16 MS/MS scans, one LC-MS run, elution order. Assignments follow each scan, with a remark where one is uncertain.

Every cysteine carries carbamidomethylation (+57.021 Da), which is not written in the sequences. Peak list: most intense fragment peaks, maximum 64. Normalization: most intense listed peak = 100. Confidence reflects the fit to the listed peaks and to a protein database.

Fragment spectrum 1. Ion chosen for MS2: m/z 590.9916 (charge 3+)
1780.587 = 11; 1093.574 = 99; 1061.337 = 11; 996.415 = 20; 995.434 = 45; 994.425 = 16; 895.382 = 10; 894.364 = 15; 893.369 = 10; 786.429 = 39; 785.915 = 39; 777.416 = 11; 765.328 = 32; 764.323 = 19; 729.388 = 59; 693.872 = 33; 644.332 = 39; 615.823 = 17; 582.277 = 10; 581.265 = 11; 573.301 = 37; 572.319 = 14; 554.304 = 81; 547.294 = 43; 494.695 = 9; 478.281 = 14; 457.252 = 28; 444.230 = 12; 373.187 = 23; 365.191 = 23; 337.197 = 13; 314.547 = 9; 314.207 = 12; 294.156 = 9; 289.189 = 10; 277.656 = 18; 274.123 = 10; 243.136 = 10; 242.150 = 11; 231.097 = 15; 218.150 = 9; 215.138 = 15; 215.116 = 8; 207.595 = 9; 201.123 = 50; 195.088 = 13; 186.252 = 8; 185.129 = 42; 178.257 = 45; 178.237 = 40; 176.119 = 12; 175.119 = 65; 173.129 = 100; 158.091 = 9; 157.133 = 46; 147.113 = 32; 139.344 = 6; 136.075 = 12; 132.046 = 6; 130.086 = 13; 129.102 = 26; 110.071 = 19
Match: SLIAVGHPAENKPPANR
Match confidence: 99%
Peak labels: 173.13: a2, 1093.57: y10, 554.30: y5, 175.12: y1, 729.39: y14²⁺, 201.12: b2, 157.13: int IA-CO, 547.29: y10²⁺, 185.13: int IA, 644.33: y12²⁺, 693.87: y13²⁺, 457.25: y4, 365.19: int AVGH, 110.07: H immonium, 277.66: y5²⁺, 615.82: y11²⁺, 195.09: int GH, 314.21: b3, 777.42: y15-NH3²⁺, 294.16: int VGH, 158.09: y1-NH3

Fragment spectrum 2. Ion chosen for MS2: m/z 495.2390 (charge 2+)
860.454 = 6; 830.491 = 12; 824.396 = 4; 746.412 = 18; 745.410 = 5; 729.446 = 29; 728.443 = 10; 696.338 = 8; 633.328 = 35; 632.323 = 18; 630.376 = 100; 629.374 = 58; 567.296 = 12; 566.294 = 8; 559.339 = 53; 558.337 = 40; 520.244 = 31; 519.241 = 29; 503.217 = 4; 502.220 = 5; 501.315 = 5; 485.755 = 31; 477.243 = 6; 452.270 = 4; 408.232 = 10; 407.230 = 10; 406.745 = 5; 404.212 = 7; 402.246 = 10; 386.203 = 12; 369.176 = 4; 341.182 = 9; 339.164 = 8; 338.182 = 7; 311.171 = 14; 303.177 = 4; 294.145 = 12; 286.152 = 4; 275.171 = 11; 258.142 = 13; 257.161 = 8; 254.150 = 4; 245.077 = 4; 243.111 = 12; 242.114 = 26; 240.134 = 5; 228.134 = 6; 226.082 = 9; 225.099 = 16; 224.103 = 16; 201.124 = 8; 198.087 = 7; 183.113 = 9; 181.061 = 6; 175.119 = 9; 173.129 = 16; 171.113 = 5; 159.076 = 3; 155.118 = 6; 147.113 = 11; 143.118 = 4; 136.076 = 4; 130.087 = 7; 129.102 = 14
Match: no confident match

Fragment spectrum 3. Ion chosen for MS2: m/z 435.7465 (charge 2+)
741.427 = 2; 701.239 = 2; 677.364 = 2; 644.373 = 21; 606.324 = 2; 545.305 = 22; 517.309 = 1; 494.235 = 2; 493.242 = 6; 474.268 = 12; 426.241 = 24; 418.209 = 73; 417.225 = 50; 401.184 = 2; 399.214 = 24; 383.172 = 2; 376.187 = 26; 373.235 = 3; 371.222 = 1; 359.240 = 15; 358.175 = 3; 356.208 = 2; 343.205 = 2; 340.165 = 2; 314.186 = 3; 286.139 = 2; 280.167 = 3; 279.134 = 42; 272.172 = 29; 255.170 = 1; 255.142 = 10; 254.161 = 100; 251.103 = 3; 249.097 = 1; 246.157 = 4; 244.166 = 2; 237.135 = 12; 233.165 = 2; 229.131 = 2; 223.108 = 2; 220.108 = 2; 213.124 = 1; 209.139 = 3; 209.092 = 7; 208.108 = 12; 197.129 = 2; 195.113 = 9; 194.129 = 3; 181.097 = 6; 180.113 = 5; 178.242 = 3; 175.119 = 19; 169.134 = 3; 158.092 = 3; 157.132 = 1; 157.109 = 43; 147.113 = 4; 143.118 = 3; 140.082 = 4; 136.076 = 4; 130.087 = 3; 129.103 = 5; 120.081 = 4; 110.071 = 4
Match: QPVADIAR selected as M+1
Match confidence: 99%
Peak labels: 157.11: y1-H2O, 426.24: p-H2O²⁺, 545.31: y5, 644.37: y6, 175.12: y1, 359.24: y3, 474.27: y4, 208.11: b2-H2O, 209.09: b2-NH3, 493.24: b5-H2O, 246.16: y2, 158.09: y1-NH3, 229.13: y2-NH3, 286.14: int VAD, 606.32: b6-H2O, 677.36: b7-H2O, 741.43: y7

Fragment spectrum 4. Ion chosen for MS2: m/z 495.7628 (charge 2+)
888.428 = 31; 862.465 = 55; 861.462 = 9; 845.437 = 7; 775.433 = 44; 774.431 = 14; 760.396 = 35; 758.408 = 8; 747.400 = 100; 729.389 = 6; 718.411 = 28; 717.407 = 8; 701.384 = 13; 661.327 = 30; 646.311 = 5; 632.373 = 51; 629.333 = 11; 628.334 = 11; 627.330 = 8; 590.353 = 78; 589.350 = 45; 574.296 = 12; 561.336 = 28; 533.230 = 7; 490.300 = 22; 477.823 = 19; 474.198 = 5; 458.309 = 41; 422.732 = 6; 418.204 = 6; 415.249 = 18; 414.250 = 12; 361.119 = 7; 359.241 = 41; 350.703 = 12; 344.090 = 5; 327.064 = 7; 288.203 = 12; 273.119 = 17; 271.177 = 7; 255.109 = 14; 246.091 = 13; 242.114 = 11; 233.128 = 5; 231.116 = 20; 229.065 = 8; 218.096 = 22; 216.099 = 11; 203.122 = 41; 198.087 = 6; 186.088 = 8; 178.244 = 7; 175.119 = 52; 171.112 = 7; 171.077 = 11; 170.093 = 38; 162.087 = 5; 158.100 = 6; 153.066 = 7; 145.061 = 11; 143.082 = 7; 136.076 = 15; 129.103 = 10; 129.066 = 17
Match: GASGQMVAIR selected as M+1
Match confidence: 99%
Peak labels: 590.35: y5 13C, 862.47: y8 13C, 175.12: y1, 589.35: y5, 775.43: y7 13C, 359.24: y3, 458.31: y4, 718.41: y6 13C, 273.12: b4, 129.07: b2, 774.43: y7, 255.11: b4-H2O, 288.20: y2, 216.10: b3, 861.46: y8, 717.41: y6, 271.18: y2-NH3, 198.09: b3-H2O

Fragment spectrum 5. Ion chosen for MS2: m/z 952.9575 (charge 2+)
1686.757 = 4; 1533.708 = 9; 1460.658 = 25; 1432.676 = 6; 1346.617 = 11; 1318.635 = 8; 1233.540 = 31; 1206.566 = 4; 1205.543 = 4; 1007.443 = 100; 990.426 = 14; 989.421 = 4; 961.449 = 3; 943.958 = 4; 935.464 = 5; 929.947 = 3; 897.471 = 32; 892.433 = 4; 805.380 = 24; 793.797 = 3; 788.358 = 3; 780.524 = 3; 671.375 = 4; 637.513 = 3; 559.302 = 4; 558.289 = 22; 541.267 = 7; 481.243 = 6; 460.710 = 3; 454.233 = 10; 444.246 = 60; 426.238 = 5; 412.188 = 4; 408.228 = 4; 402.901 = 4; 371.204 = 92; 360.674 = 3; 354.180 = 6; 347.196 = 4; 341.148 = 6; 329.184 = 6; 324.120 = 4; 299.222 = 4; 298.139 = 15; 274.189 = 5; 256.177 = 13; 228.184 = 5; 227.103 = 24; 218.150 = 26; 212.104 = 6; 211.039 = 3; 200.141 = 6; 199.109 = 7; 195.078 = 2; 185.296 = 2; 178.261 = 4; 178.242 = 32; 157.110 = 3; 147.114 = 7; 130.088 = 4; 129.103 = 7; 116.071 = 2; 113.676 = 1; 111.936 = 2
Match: RVDGVYDSDPEINPEAK selected as M+1
Match confidence: 99%
Peak labels: 1007.44: b9, 371.20: b3, 444.25: y4, 897.47: y8, 1233.54: b11, 218.15: y2, 1460.66: b13, 227.10: int PE, 805.38: b7, 558.29: y5, 298.14: int PEA, 990.43: b9-NH3, 256.18: b2, 1346.62: b12, 454.23: int PEIN, 1533.71: y14, 1318.64: a12, 199.11: int PE-CO, 147.11: y1, 541.27: y5-NH3, 129.10: y1-H2O, 1432.68: a13, 341.15: int NPE, 329.18: y3-H2O, 354.18: b3-NH3, 212.10: int NP, 200.14: y2-H2O, 228.18: a2, 426.24: y4-H2O, 1205.54: a11, 671.38: y6, 989.42: b9-H2O, 347.20: y3, 130.09: y1-NH3, 1686.76: b15, 788.36: b7-NH3

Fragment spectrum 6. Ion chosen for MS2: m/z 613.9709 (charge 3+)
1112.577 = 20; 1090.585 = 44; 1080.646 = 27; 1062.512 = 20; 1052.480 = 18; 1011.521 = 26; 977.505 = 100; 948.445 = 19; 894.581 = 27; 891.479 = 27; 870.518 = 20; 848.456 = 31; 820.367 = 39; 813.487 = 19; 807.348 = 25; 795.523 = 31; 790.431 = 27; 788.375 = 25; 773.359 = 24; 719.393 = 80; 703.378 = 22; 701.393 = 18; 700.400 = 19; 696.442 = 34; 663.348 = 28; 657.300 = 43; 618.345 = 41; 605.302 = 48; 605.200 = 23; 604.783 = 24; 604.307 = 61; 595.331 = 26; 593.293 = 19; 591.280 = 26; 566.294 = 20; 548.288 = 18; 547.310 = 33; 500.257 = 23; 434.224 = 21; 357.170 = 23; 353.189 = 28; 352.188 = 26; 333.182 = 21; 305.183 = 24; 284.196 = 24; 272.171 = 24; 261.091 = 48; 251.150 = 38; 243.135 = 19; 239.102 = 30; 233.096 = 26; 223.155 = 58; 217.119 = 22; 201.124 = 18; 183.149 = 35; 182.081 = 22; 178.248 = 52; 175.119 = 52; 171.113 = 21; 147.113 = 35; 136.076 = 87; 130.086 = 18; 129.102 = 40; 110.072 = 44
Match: VDHTLPGPDMAVSVEGGR selected as M+3
Match confidence: 65%
Could also be: another sequence or form (35%)
Peak labels: 604.31: y6, 175.12: y1, 110.07: H immonium, 663.35: b6, 352.19: y7²⁺, 703.38: y7, 566.29: b5, 548.29: b5-H2O

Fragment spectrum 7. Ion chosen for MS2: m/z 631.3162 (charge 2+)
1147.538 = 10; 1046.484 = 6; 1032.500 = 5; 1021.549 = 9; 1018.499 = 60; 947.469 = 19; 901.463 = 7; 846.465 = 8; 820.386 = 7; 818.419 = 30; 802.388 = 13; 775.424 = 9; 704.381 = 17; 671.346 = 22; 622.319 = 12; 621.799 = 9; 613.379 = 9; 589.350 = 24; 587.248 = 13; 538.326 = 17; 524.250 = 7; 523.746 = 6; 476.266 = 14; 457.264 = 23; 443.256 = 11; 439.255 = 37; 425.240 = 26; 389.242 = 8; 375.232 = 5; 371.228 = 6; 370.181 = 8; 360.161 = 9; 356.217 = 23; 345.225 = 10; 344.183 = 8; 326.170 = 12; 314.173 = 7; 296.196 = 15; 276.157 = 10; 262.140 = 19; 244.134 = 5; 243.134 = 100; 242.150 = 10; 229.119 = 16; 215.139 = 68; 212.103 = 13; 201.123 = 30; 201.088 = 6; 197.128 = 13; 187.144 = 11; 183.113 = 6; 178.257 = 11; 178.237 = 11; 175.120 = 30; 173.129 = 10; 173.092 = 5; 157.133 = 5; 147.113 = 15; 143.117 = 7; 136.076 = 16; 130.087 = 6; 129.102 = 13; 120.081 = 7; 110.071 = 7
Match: LEAENDLMAVR selected as M+1
Match confidence: 99%
Peak labels: 243.13: b2, 215.14: a2, 1018.50: y9, 818.42: y7, 175.12: y1, 201.12: int DL-CO, 589.35: y5, 947.47: y8, 704.38: y6, 229.12: int DL, 476.27: y4, 1147.54: y10, 345.23: y3, 360.16: int DLM, 344.18: y6-NH3²⁺, 314.17: b3, 201.09: int EA, 173.09: int EA-CO

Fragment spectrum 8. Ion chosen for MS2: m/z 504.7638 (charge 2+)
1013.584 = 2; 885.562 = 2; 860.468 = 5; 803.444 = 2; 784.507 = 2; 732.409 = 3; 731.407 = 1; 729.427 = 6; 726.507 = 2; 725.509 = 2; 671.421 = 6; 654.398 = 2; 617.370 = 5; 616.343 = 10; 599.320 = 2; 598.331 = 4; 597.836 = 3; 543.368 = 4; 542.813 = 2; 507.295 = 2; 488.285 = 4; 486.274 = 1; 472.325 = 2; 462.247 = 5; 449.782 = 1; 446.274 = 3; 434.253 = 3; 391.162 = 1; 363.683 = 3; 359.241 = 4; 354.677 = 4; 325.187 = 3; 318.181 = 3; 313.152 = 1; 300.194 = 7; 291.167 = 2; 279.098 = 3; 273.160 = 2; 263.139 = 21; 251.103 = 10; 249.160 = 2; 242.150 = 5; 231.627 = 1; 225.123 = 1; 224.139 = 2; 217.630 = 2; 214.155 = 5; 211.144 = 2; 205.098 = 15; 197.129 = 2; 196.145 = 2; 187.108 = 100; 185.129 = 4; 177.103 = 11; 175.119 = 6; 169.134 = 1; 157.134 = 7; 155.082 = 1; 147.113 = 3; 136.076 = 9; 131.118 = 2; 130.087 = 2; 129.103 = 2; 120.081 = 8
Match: DYIQELAR selected as M+1
Match confidence: 85%
Could also be: another sequence or form (15%)
Peak labels: 616.34: y5, 251.10: a2, 136.08: Y immonium, 729.43: y6, 175.12: y1, 598.33: y5-H2O, 488.29: y4, 359.24: y3, 279.10: b2, 599.32: y5-NH3

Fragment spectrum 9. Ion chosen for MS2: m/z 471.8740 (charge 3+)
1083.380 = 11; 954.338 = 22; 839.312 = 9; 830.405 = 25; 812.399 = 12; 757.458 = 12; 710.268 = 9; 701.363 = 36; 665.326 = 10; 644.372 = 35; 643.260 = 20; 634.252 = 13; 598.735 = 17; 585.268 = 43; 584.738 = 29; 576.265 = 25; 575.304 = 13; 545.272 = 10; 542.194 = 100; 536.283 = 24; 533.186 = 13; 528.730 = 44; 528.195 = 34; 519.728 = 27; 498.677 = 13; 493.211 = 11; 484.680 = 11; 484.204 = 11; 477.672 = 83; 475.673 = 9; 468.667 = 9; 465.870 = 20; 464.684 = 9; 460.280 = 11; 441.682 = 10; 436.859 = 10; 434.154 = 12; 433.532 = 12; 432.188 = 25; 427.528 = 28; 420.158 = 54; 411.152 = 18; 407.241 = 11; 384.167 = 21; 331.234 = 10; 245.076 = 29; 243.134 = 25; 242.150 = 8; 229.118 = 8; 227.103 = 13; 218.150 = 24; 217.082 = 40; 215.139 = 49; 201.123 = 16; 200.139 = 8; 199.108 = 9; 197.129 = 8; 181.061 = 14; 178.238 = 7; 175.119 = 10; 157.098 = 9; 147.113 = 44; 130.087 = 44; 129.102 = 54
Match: DEIAGLSDDEIAK with a calcium ion in place of two protons (+37.947 Da) (unlocalised)
Match confidence: 90%
Peak labels: 129.10: y1-H2O, 130.09: y1-NH3, 147.11: y1, 528.73: y10²⁺, 585.27: y11²⁺, 217.08: a2, 245.08: b2, 519.73: y10-H2O²⁺, 576.27: y11-H2O²⁺, 218.15: y2, 954.34: b9, 465.87: p-H2O³⁺, 201.12: y2-NH3, 575.30: y5, 433.53: y12³⁺, 460.28: y4, 493.21: y9²⁺, 484.20: y9-H2O²⁺, 1083.38: b10, 331.23: y3, 839.31: b8, 710.27: y6-H2O, 200.14: y2-H2O, 242.15: int IAG

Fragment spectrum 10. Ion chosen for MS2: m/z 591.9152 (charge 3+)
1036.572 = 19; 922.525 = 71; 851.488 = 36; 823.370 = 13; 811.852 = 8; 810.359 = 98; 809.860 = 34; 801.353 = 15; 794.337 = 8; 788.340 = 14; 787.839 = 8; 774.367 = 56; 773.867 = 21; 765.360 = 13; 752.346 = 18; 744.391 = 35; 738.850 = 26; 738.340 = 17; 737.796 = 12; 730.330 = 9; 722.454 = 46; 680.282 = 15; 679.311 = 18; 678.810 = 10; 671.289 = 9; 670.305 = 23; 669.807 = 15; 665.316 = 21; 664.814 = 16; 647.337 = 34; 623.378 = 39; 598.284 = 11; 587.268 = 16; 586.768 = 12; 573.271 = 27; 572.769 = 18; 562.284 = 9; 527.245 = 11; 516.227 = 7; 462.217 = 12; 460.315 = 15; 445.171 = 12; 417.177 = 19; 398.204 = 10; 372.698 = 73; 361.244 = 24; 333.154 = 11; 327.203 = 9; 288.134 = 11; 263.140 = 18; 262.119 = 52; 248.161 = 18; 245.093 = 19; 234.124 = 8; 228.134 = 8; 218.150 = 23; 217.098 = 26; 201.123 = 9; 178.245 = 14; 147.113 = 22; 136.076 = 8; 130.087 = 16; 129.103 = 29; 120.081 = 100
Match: ADIDYGFAEANTTYGK and a calcium ion in place of two protons (+37.947 Da), position not fixed by the fragments
Match confidence: 40%
Could also be: another sequence or form (60%)
Peak labels: 120.08: F immonium, 129.10: y1-H2O, 147.11: y1, 665.32: y6-H2O, 130.09: y1-NH3, 680.28: y12²⁺, 737.80: y13²⁺, 794.34: y14²⁺, 136.08: Y immonium

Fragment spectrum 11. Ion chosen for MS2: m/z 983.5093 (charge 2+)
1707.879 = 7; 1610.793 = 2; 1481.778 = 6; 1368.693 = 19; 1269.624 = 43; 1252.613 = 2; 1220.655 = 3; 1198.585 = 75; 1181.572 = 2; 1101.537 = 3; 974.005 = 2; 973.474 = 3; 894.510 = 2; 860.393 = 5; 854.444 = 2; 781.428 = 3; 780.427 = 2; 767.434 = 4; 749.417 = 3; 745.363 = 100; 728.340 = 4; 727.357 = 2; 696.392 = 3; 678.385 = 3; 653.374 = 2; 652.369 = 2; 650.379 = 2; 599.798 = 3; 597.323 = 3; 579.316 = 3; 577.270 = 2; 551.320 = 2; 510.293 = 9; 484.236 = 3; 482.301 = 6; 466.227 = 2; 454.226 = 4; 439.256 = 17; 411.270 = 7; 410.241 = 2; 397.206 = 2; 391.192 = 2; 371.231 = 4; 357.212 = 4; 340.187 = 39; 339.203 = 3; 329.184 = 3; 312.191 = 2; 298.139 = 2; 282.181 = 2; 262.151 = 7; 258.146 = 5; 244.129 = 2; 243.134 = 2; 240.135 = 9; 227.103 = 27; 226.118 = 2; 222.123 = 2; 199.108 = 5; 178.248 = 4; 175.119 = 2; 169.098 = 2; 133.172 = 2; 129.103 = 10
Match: EKPELVAPQLDPAWESR selected as M+1
Match confidence: 99%
Peak labels: 745.36: y6, 1198.59: y10, 1269.62: y11, 340.19: int PEL, 227.10: int PE, 1368.69: y12, 439.26: int PELV, 240.14: b2-H2O, 510.29: int PELVA, 1707.88: y15, 262.15: y2, 1481.78: y13, 258.15: b2, 860.39: y7, 199.11: int PE-CO, 767.43: b7, 728.34: y6-NH3, 597.32: b5, 696.39: b6, 484.24: b4, 973.47: y8, 749.42: b7-H2O, 599.80: y10²⁺, 678.39: b6-H2O, 1220.66: b11, 1101.54: y9, 579.32: b5-H2O, 339.20: int PQL, 175.12: y1, 226.12: int PQ, 391.19: y3, 397.21: int LDPA, 854.44: y15²⁺, 727.36: y6-H2O, 1181.57: y10-NH3, 577.27: y4, 466.23: b4-H2O, 974.01: p-H2O²⁺, 169.10: int AP, 243.13: int EL, 1252.61: y11-NH3, 410.24: int APQL

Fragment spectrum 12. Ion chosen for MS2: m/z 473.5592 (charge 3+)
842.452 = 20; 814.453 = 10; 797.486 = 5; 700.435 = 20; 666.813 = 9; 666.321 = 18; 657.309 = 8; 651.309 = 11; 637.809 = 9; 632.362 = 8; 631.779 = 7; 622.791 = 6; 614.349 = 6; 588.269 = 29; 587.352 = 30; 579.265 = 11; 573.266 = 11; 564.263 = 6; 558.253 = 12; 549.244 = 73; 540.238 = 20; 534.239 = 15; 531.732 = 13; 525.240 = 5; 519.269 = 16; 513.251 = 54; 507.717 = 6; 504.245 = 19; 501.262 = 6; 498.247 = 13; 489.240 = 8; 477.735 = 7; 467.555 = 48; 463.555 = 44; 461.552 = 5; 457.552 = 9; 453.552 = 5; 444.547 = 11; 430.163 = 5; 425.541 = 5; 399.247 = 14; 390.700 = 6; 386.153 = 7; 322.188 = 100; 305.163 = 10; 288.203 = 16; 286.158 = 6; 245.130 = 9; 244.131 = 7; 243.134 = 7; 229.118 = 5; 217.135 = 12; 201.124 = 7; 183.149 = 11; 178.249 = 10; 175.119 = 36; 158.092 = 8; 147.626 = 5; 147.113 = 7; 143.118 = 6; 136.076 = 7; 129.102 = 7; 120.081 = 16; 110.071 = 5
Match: SGVLGVSGLSSDFR with a calcium ion in place of two protons (+37.947 Da) (unlocalised)
Match confidence: 20%
Could also be: SGVLGVSGISSDFR and a calcium ion in place of two protons (+37.947 Da), position not fixed by the fragments (20%); another sequence or form (60%)
The sequence fits with Ile and with Leu.
Peak labels (first sequence): 322.19: y2, 467.56: p-H2O³⁺, 175.12: y1, 588.27: y11²⁺, 666.32: y13²⁺, 120.08: F immonium, 531.73: y10²⁺, 444.55: y13³⁺, 579.27: y11-H2O²⁺, 305.16: y2-NH3, 637.81: y12²⁺, 657.31: y13-H2O²⁺, 158.09: y1-NH3, 244.13: b3, 425.54: y12³⁺

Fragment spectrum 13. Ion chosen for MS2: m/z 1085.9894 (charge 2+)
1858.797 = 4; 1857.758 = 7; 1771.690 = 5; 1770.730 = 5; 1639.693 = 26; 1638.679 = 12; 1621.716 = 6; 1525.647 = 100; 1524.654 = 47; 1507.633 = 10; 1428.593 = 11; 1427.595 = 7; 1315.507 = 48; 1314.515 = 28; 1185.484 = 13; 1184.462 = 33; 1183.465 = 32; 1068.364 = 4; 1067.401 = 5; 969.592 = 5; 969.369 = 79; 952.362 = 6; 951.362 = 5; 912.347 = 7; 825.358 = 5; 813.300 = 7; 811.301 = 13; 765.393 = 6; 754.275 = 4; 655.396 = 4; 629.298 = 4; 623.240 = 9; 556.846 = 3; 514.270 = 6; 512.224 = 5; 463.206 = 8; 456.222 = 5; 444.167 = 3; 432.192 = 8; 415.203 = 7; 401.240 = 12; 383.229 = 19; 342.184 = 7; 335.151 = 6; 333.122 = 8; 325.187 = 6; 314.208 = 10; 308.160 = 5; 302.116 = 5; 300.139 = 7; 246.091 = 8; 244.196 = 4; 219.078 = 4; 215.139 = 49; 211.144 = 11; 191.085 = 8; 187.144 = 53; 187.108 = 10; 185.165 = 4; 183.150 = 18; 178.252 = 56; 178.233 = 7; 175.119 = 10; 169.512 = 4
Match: TIVSMNPIMVDGTGMCGACR selected as M+1
Match confidence: 75%
Could also be: TIVSMN[Deamidated]PIMVDGTGMCGACR (25%)
The 1 Da shift has two readings: isotope or deamidation.
Peak labels (first sequence): 1525.65: y14 13C, 969.37: y9, 187.14: a2, 215.14: b2, 1524.65: y14, 1184.46: y11 13C, 1183.47: y11, 1314.52: y12, 1639.69: y15 13C, 383.23: b4-H2O, 183.15: int PI-CO, 811.30: y7, 401.24: b4, 1638.68: y15, 211.14: int PI, 1428.59: y13 13C, 314.21: b3, 175.12: y1, 1507.63: y14-NH3, 187.11: int VS, 623.24: y5, 463.21: y4, 333.12: int SMN, 246.09: int MN, 432.19: int VSMN, 191.09: int SM-CO, 342.18: int PIM, 912.35: y8, 1427.60: y13, 514.27: b5-H2O, 335.15: y2, 325.19: int NPI, 952.36: y9-H2O 13C, 951.36: y9-H2O, 629.30: b6-NH3, 754.28: y6, 219.08: int SM

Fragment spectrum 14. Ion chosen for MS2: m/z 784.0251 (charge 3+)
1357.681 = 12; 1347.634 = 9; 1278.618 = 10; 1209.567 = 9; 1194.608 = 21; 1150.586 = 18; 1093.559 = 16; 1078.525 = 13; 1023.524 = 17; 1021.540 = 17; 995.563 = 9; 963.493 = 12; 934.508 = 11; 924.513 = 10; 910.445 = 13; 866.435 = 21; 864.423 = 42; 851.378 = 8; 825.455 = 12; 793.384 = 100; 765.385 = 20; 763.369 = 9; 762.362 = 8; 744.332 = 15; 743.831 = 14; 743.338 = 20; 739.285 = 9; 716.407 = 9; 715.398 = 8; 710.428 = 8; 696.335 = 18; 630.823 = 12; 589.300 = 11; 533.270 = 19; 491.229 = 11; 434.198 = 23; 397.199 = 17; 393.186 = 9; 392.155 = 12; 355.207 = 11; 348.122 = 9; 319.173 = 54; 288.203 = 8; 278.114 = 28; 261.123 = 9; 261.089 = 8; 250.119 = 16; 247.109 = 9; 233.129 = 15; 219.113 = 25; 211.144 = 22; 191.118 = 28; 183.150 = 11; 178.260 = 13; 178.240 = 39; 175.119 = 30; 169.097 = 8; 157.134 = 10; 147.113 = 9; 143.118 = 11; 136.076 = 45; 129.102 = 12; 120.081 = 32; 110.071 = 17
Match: NYNVN[Deamidated]GVNYTMDVAPYVDSGR selected as M+1
Match confidence: 40%
Could also be: NYNVNGVNYTMDVAPYVDSGR selected as M+2 (35%); NYNVNGVN[Deamidated]YTMDVAPYVDSGR selected as M+1 (15%)
The 1 Da shift has two readings: isotope or deamidation.
Peak labels (first sequence): 793.38: y7, 319.17: y3, 136.08: Y immonium, 864.42: y8, 175.12: y1, 278.11: b2, 434.20: y4, 533.27: y5, 696.34: y6, 397.20: y7²⁺, 250.12: a2, 744.33: b7-H2O, 233.13: int PY-CO, 1078.53: y10, 392.16: b3, 963.49: y9, 491.23: b4, 348.12: int TMD, 1209.57: y11, 261.12: int PY, 169.10: int AP, 261.09: b2-NH3

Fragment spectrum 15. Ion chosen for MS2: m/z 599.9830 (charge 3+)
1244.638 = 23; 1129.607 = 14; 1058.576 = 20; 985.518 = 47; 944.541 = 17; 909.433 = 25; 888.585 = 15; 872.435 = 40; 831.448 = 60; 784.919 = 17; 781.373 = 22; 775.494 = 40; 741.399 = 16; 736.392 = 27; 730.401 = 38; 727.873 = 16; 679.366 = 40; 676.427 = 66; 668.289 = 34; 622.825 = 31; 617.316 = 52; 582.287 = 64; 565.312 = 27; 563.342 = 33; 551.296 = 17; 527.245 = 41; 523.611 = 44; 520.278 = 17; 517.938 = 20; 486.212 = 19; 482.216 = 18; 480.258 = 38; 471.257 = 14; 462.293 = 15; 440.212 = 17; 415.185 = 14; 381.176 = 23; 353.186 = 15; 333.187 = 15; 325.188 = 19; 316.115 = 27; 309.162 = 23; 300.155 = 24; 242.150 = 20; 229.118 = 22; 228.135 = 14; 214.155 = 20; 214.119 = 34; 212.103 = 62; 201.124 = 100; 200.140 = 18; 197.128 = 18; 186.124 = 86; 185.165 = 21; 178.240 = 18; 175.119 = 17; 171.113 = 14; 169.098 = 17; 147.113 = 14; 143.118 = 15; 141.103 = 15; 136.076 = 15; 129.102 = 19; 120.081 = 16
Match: DLPNLDANLTLHFASR selected as M+1
Match confidence: 99%
Peak labels: 201.12: a2, 831.45: y7, 617.32: y5, 523.61: y14³⁺, 679.37: y12²⁺, 480.26: y4, 730.40: y6, 622.83: y11²⁺, 565.31: y10²⁺, 736.39: y13²⁺, 300.16: y5-H2O²⁺, 1244.64: y11, 309.16: y5²⁺, 229.12: b2, 1058.58: y9, 325.19: int LPN, 784.92: y14²⁺, 944.54: y8, 175.12: y1, 440.21: b4, 727.87: y13-NH3²⁺, 120.08: F immonium, 333.19: y3, 1129.61: y10

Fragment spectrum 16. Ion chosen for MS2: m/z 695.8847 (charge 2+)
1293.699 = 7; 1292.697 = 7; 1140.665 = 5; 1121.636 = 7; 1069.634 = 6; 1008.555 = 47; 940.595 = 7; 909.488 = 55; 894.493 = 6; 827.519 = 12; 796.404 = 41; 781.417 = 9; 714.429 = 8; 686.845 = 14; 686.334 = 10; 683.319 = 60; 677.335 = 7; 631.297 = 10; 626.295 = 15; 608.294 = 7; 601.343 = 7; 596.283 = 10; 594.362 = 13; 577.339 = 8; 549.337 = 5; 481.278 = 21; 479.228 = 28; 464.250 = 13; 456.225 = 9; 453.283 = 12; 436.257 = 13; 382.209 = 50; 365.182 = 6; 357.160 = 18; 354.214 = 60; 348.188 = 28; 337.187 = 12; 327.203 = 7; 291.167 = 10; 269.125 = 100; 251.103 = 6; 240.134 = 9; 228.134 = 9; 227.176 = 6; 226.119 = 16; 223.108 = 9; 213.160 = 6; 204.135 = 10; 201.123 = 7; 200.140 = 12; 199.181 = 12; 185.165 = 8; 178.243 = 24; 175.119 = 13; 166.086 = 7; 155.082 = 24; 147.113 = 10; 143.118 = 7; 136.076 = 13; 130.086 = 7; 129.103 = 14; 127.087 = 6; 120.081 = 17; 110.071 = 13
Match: PGNIVLIGFMGSGK selected as M+1
Match confidence: 99%
Peak labels: 269.13: b3, 354.21: a4, 683.32: y7, 909.49: y9, 382.21: b4, 1008.56: y10, 796.40: y8, 348.19: y4, 479.23: y5, 155.08: b2, 481.28: b5, 120.08: F immonium, 626.30: y6, 129.10: y1-H2O, 464.25: b5-NH3, 594.36: b6, 453.28: a5, 199.18: int LI-CO, 200.14: int NI-CO, 147.11: y1, 204.14: y2, 291.17: y3, 228.13: int NI, 577.34: b6-NH3, 185.17: int IV-CO, 130.09: y1-NH3, 1293.70: y13 13C, 1121.64: y11, 327.20: int NIV, 1292.70: y13, 213.16: int IV, 227.18: int LI, 127.09: a2, 365.18: b4-NH3

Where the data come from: Sampled organism(s): Moorella thermoacetica ATCC 39073. Conditions of this sample: strain: ATCC 39073. Protease for the digest: trypsin. Setup: Orbitrap Fusion Lumos, HCD.